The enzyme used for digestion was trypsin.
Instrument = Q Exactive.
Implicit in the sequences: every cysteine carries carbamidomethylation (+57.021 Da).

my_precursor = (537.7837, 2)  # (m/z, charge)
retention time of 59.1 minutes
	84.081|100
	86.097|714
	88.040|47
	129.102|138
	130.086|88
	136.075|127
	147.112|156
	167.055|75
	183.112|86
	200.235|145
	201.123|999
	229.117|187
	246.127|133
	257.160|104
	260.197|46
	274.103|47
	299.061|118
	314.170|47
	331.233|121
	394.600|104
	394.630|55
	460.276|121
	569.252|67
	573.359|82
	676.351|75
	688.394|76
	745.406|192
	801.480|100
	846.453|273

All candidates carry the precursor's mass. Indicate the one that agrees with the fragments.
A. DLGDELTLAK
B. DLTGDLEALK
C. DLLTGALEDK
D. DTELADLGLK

DLTGDLEALK, choice B.

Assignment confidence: very high, 99%
Peak assignments:
ion	m/z
imm K-NH3	84.08
imm L/I	86.10
a1	88.04
y1-H2O	129.10
y1-NH3	130.09
y1	147.11
a2	201.12
b2	229.12
y2	260.20
int(TGD)	274.10
int(LEA)	314.17
y3	331.23
y4	460.28
y5	573.36
y7	745.41
y8	846.45